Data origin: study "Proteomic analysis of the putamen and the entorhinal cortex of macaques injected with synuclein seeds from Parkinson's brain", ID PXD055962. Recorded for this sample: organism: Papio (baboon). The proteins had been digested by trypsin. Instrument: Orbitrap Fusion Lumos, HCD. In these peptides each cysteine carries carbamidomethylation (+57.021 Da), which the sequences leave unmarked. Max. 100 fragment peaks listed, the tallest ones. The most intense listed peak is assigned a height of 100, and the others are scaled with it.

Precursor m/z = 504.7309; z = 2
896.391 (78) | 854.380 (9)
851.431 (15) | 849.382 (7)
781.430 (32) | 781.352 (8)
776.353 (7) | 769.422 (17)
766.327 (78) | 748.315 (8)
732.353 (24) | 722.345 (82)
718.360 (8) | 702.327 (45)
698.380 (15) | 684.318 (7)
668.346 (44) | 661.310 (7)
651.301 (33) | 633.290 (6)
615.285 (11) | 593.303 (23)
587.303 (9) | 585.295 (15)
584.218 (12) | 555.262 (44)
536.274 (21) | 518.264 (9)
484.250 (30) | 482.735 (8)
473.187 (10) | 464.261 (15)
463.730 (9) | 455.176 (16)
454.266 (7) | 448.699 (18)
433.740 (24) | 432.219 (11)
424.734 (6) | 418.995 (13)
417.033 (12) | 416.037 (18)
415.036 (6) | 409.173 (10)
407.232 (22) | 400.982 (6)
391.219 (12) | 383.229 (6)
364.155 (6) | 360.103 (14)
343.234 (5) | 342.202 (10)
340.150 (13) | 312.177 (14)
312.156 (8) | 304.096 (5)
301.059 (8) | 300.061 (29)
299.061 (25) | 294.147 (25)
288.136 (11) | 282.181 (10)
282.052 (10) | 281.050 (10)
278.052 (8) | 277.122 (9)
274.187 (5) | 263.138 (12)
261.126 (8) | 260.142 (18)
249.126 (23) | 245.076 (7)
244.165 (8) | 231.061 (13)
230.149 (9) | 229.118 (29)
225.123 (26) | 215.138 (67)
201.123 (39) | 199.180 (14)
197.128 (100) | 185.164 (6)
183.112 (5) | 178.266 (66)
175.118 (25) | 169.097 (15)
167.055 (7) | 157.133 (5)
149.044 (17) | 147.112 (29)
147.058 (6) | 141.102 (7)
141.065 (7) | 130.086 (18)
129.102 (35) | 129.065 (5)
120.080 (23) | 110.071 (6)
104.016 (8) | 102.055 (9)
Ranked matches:
1. ELDDELM(ox)K (99%)
Theoretical neutral mass: 1007.4481 Da
Precursor error: -0.9 ppm
Matched intensity: 29%
Cleavages seen: 6 of 7
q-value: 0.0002
Protein match: Ketimine reductase mu-crystallin (CRYM, A0A8I5NPW9)
Location: 235-242
Stretches of unproven order: E1-L2
Annotation: 102.055 = a1, 129.102 = y1-H2O, 130.086 = y1-NH3, 147.112 = y1, 215.138 = a2, 225.123 = b2-H2O, 230.149 = y2-CH4SO, 277.122 = y2-NH3, 294.147 = y2, 340.150 = b3-H2O, 343.234 = y3-CH4SO, 360.103 = int DDE, 407.232 = y3, 455.176 = b4-H2O, 473.187 = b4, 518.264 = y4-H2O, 536.274 = y4, 584.218 = b5-H2O, 587.303 = y5-CH4SO, 633.290 = y5-H2O, 651.301 = y5, 702.327 = y6-CH4SO, 748.315 = y6-H2O, 766.327 = y6